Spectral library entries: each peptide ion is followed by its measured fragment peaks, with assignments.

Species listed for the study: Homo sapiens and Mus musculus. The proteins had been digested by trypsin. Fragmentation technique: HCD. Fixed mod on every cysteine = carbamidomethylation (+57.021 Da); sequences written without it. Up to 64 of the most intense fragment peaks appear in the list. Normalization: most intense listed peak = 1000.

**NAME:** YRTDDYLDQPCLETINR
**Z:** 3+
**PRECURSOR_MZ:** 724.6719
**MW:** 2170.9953
mz,relative abundance,label
111.393,39,
115.086,57,
115.831,23,
120.081,24,
133.043,21,immonium C(cam)
133.061,110,
136.076,176,immonium Y
175.118,53,y1
226.082,27,
229.118,65,int. LD
230.096,106,int. PC-CO
244.093,101,int. DQ
258.090,161,int. PC
272.134,29,y2-NH3
280.165,21,
289.162,83,y2
320.170,24,b2
369.119,31,
371.171,27,int. PCL
393.674,73,
402.244,68,y3
407.670,23,b6 2+
450.213,33,
464.212,45,b7 2+
492.745,26,y8-H2O 2+
500.212,23,
501.755,548,y8 2+
503.293,207,y4
521.727,70,b8 2+
536.248,43,b4
556.779,75,y9-H2O 2+
605.778,38,
614.319,36,y5-H2O
632.336,302,y5
651.273,289,b5
652.285,84,
692.334,23,
707.280,48,
745.420,325,y6
786.341,28,a6
814.335,652,b6
887.430,22,
888.413,22,
899.421,97,a7
905.450,344,y7
907.433,24,
927.419,362,b7
929.398,22,
944.441,29,
984.486,23,y8-H2O
985.473,37,y8-NH3
1002.503,1000,y8
1042.446,588,b8
1059.464,30,
1113.531,91,y9-NH3
1130.563,44,y9
1142.510,57,a9
1143.487,31,
1153.474,24,b9-NH3
1170.505,464,b9
1172.492,36,
1228.546,32,
1238.534,25,
1245.582,59,y10
$$$$
P(correct): 0.99

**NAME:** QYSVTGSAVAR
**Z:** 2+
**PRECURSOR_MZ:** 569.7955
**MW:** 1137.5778
mz,relative abundance,label
110.071,108,
120.081,34,
129.102,186,
130.086,70,
135.749,33,
136.076,88,immonium Y
141.102,44,
145.098,68,
147.113,69,
150.670,31,
159.113,105,int. SV-CO
169.134,41,
175.119,149,y1
187.108,42,int. SV
201.123,43,int. VT
205.999,30,
246.124,193,
246.154,58,y2
247.107,216,
258.143,40,int. VTG
264.134,354,a2
269.652,33,
274.119,151,b2-H2O
288.157,40,int. SVT
292.129,104,b2
343.174,45,
355.164,43,
361.153,115,b3-H2O
362.137,79,b3-NH3
379.162,73,b3
415.200,95,
416.262,74,y4
432.230,38,
443.195,68,
445.200,35,
451.244,35,
459.779,33,
460.215,44,b4-H2O
503.293,84,y5
520.290,41,
551.788,132,
560.316,508,y6
560.791,731,parent-H2O 2+
560.898,49,
561.301,203,
562.248,64,b5-NH3
643.354,40,y7-H2O
651.848,49,
661.363,954,y7
760.427,272,y8
847.258,46,
847.464,1000,y9
1010.519,118,y10
1042.464,41,
1125.691,35,
$$$$
P(correct): 0.99

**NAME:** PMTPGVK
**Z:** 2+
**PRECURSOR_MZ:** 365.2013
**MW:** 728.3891
mz,relative abundance,label
110.071,70,
120.081,81,
129.102,444,y1-H2O
130.086,443,y1-NH3
136.075,140,
147.113,548,y1
152.070,38,
153.102,584,
153.117,39,
155.081,181,int. PG
157.097,222,int. GV
157.134,77,
171.113,53,int. TP-CO
173.129,80,
175.119,140,
183.077,44,
185.130,43,
185.165,145,
199.107,48,int. TP
200.106,70,
201.105,658,a2
201.126,39,
205.100,153,int. MT-CO
226.156,103,
229.100,374,b2
233.095,82,int. MT
238.120,47,int. TPG-H2O
246.155,51,
246.181,71,y2
254.149,215,int. PGV
256.129,104,int. TPG
256.165,60,
260.197,56,
265.155,113,
286.123,44,
289.163,153,
303.202,118,y3
312.138,96,b3-H2O
315.143,62,
327.203,98,
330.149,196,b3
331.233,40,
355.197,104,int. TPGV
356.196,157,parent-H2O 2+
382.245,40,y4-H2O
383.215,159,
400.255,1000,y4
457.276,88,
466.213,82,b5-H2O
468.227,57,
483.292,146,y5-H2O
484.218,131,b5
498.241,210,
500.233,36,
501.303,540,y5
544.286,52,
546.292,43,
555.296,44,
588.314,39,
599.315,50,
614.332,177,y6-H2O
617.331,101,
629.283,72,
632.344,727,y6
$$$$
P(correct): 0.99

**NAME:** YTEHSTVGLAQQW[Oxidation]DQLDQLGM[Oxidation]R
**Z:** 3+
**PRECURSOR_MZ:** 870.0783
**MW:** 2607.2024
mz,relative abundance,label
110.071,1000,immonium H
120.081,580,
129.102,872,
130.086,405,
136.076,543,immonium Y
147.113,688,
159.093,288,immonium W
171.113,221,
175.087,355,
175.119,395,y1
185.165,252,
200.104,264,
201.124,227,
244.094,188,
258.145,325,int. TVG
276.156,255,
301.187,309,
306.175,202,
367.162,257,
379.176,245,y3
438.196,521,b8 2+
474.283,307,
480.742,194,
551.281,231,
611.341,629,
620.308,229,y5
638.310,203,
719.345,318,
735.347,389,y6
798.386,195,
800.369,217,b7-H2O
818.370,336,b7
829.389,188,
832.411,215,
834.389,222,
837.411,229,
842.408,310,
848.428,331,y7
849.402,191,
851.408,295,
853.398,185,
855.395,190,
857.400,191,
863.405,202,
875.386,416,b8
959.457,184,y8-NH3
960.485,284,
970.450,197,b9-H2O
976.479,281,y8
988.479,537,b9
989.470,295,
1004.476,221,
1018.452,244,
1027.491,228,
1059.506,567,b10
1073.492,207,y9-H2O
1075.508,399,
1089.495,189,
1091.520,422,y9
1092.507,204,
1175.525,205,
1187.554,239,b11
1293.590,248,y10
1315.617,224,b12
$$$$
P(correct): 0.90